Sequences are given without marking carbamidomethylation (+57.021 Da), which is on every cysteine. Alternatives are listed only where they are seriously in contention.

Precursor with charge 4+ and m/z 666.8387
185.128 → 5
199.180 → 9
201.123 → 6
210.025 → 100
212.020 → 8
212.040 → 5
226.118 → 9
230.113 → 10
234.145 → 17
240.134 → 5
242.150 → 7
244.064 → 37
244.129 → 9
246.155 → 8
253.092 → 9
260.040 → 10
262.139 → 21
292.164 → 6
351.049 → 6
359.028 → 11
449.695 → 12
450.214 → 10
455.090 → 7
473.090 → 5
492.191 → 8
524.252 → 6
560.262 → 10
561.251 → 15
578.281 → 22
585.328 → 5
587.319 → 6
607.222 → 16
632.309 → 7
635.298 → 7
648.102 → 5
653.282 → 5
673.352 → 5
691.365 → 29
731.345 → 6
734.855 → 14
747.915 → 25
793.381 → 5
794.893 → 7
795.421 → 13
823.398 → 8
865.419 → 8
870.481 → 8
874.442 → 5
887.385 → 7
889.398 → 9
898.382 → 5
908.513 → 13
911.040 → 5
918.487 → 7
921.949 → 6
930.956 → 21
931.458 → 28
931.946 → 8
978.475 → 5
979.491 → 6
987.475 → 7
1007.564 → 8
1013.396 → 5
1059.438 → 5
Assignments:
y2 +SK: 234.145
y4 +TD: 450.214
y5 +Q: 578.281
y6 +L: 691.365
y8 +NL: 918.487
b2 +AI: 185.128
b13^2+: 794.893
b14^2+ +G: 823.398
b16^2+ +TN: 930.956
y5-NH3: 561.251
y17-NH3^2+: 979.491
b5-NH3: 560.262
b6-NH3: 673.352
b15-NH3^2+: 865.419
b16-H2O^2+: 921.949
b17-H2O^2+: 978.475
b16^2+ 13C: 931.458
Putative IDs:
#1 AITQYIAHRYENQGTNLLQTDSK [high]
Modifications: none
Molecular formula: C115H182N34O39
Monoisotopic mass: 2663.3303 Da
Precursor mass error: -1.7 ppm
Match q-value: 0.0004
Residues the ladder does not order: A1-I2, T3-Q13, T20-D21, S22-K23

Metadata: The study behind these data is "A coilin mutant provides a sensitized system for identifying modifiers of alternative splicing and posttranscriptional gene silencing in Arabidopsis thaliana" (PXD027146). Sample: Arabidopsis thaliana. Peptides were produced with trypsin as the protease. Spectra from Q Exactive, fragmentation method HCD.